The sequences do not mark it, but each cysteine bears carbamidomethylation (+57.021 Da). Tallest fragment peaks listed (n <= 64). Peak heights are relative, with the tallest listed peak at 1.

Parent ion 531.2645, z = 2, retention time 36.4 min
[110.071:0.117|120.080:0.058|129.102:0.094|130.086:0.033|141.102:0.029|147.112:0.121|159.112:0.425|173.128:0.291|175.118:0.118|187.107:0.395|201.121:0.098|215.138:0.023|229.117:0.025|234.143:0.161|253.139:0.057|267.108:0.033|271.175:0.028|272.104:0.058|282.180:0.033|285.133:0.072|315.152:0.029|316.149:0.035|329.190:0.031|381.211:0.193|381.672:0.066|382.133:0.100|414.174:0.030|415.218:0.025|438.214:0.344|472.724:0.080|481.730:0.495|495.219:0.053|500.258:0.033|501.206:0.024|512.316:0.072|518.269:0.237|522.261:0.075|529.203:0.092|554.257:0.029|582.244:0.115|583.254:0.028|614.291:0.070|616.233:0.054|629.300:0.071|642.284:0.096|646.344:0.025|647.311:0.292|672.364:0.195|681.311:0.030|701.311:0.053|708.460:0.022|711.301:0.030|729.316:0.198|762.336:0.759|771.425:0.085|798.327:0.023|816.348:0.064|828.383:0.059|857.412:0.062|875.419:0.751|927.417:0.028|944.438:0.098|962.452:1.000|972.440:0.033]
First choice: VSLDEHFSK, high, 99%
PTMs: none; Formula: C47H72N12O16; Theoretical neutral mass: 1060.5189 Da; Precursor error: -4.2 ppm; Explained intensity: 82%; Cleavages seen: 8 of 8; Organism: Homo sapiens; Precursor neutral mass: 1060.514 Da
Fragment annotation:
  962.45 y8
  762.34 y6
  875.42 y7
  481.73 y8^2
  159.11 a2
  187.11 b2
  438.21 y7^2
  647.31 y5
  173.13 int SL-CO
  518.27 y4
  381.21 y3
  234.14 y2
  147.11 y1
  110.07 imm. H
  382.13 int DEH
  201.12 int SL
  944.44 y8-H2O
  129.10 y1-H2O
  529.20 int DEHF
  472.72 y8-H2O^2
  522.26 parent-H2O^2
  285.13 int HF
  629.30 y5-H2O
  381.67 y6^2
  857.41 y7-H2O
  828.38 b7
  120.08 imm. F
  495.22 int LDEH
  316.15 int SLD
  267.11 int EH
  500.26 y4-H2O
  282.18 b3-H2O
  130.09 y1-NH3
  681.31 b6
  414.17 int EHF
  315.15 y5-H2O^2
  415.22 b4
  229.12 int LD
  501.21 int EHFS

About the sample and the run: Derived from Homo sapiens. Fragmented using HCD.